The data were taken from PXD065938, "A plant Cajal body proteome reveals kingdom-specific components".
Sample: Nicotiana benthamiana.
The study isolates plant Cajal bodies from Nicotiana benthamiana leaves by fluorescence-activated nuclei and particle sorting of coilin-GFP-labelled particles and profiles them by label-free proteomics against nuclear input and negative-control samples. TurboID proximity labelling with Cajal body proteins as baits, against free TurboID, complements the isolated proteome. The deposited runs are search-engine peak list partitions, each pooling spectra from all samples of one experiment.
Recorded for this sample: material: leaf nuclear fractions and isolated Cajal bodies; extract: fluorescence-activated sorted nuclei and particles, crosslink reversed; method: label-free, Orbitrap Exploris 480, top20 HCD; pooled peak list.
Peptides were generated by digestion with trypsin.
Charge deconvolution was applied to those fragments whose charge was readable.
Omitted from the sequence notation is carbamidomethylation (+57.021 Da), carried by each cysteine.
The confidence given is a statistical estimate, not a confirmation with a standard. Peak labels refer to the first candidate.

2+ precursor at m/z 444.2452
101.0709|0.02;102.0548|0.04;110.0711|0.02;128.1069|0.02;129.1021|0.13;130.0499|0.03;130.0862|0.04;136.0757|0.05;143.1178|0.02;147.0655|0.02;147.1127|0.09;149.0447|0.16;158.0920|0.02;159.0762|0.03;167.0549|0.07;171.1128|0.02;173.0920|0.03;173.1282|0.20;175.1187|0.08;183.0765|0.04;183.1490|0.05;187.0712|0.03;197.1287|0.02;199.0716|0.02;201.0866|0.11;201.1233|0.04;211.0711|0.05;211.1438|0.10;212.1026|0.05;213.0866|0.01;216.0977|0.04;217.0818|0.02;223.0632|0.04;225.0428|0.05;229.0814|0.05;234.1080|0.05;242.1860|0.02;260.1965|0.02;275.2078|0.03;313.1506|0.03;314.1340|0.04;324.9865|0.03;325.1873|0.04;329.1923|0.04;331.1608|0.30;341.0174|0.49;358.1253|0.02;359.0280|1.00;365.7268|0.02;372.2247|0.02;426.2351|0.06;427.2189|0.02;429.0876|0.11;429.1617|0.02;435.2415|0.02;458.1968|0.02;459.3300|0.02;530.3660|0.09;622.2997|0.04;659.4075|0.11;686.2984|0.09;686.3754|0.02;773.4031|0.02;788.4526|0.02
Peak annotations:
147.11 → y_1
275.21 → y_2
459.33 → y_4
530.37 → y_5
659.41 → y_6
365.73 → y_7++
229.08 → b_2
358.13 → b_3
429.16 → b_4
129.10 → y_1-H2O
130.09 → y_1-NH3
211.07 → b_2-H2O
130.05 → a_1
201.09 → a_2
435.24 → prec-H2O++
102.05 → Imm-E
Top candidate: (ac)-DAEAAIKK
Reliability: 0.70
Observed mass: 886.476 Da